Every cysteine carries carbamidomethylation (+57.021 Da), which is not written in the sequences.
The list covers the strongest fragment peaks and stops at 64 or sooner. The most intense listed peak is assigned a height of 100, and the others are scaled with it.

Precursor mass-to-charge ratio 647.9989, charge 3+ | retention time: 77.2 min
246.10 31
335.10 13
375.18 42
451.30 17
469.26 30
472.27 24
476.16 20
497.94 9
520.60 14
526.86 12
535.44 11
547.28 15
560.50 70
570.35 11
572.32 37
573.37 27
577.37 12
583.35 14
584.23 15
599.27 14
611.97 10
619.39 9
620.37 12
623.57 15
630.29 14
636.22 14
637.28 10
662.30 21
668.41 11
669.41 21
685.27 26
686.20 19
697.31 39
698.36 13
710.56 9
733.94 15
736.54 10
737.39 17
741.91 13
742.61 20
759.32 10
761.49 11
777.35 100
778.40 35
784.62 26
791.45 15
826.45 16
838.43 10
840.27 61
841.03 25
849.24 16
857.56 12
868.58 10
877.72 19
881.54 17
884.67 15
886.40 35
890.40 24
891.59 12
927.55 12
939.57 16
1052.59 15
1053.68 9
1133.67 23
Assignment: GNPTVEVEIILDDATEAR
ID confidence: confident, 99%
Lower-ranked matches: -
Elemental formula: C82H136N22O32
Share of listed intensity explained: 45%
Observed mass: 1940.975 Da
Fragment ions:
246.10 y2 +AR
375.18 y3 +E
476.16 y4 +T
547.28 y5 +A
662.30 y6 +D
777.35 y7 +D
890.40 y8 +L
623.57 y11^2 +EII
737.39 y13^2 +EV
886.40 y16^2 +PTV
469.26 b5
697.31 b7 +EV
826.45 b8 +E
939.57 b9 +I
1052.59 b10 +I
526.86 b10^2
583.35 b11^2 +L
733.94 b14^2 +DDA
784.62 b15^2 +T
884.67 b17^2 +EA
759.32 y7-18
778.40 y7 M+1
891.59 y8 M+1
1053.68 b10 M+1

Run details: The sample was sourced from Cutibacterium granulosum DSM 20700. Digestion enzyme: trypsin. Instrument: Orbitrap Fusion Lumos, CID. Fragment tolerance: 0.5 m/z.